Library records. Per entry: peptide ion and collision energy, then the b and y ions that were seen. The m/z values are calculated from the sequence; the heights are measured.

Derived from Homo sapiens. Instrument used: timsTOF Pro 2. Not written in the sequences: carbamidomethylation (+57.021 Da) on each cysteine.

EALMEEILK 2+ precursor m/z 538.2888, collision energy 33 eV
260.197 <67>(y2) 373.281 <71>(y3) 445.212 <31>(b4) 502.324 <52>(y4) 574.254 <47>(b5)
631.366 <70>(y5) 703.297 <30>(b6) 762.407 <100>(y6) 875.491 <25>(y7) 946.528 <23>(y8)

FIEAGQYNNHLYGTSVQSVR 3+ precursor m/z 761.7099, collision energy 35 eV
261.160 <27>(b2) 274.187 <83>(y2) 361.219 <22>(y3) 390.202 <21>(b3) 489.278 <22>(y4)
518.261 <58>(b5) 587.767 <86>(b10^2) 675.378 <51>(y6) 737.873 <77>(y13^2) 776.426 <57>(y7)
819.405 <100>(y14^2) 833.448 <54>(y8) 911.945 <61>(y16^2) 947.464 <36>(y17^2) 996.511 <22>(y9)
1011.985 <62>(y18^2) 1068.527 <30>(y19^2) 1109.595 <63>(y10) 1246.654 <43>(y11) 1637.803 <39>(y14)

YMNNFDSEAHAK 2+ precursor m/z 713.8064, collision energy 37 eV
295.111 <68>(b2) 555.289 <100>(y5) 642.321 <57>(y6) 757.348 <16>(y7) 904.416 <62>(y8)
1132.502 <34>(y10) 1263.542 <54>(y11)

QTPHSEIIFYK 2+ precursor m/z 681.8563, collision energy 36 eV
310.176 <100>(y2) 457.245 <54>(y3) 680.300 <26>(b6) 683.413 <56>(y5) 793.384 <89>(b7)
812.455 <48>(y6) 899.487 <52>(y7) 906.468 <93>(b8) 1036.546 <43>(y8) 1053.536 <57>(b9)
1133.599 <64>(y9) 1216.600 <41>(b10)

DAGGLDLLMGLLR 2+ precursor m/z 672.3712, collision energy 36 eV
244.093 <93>(b3) 301.114 <82>(b4) 414.198 <20>(b5) 458.309 <36>(y4) 589.349 <90>(y5)
702.433 <100>(y6) 815.517 <31>(y7) 930.544 <8>(y8) 1100.650 <28>(y10) 1157.671 <53>(y11)

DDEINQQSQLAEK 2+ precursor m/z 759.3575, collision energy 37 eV
347.193 <84>(y3) 360.104 <100>(b3) 460.277 <90>(y4) 473.188 <78>(b4) 675.367 <48>(y6)
803.426 <96>(y7) 931.484 <43>(y8) 1045.527 <78>(y9) 1158.611 <33>(y10) 1171.523 <33>(b10)

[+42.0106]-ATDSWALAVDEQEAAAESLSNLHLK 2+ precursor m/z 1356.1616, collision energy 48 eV
624.383 <100>(y5) 787.362 <82>(b7) 824.499 <16>(y7) 858.399 <15>(b8) 957.468 <39>(b9)
1040.573 <41>(y9) 1111.611 <51>(y10) 1639.829 <41>(y15)

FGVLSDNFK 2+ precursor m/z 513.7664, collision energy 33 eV
205.097 <49>(b2) 294.181 <60>(y2) 304.166 <63>(b3) 408.224 <91>(y3) 523.251 <71>(y4)
610.283 <65>(y5) 723.367 <100>(y6) 733.352 <44>(b7) 822.436 <74>(y7) 879.457 <76>(y8)

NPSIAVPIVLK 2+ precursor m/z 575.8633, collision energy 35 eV
260.197 <88>(y2) 483.256 <79>(b5) 569.402 <39>(y5) 582.325 <100>(b6) 668.471 <81>(y6)
739.508 <39>(y7) 852.592 <52>(y8) 939.624 <94>(y9)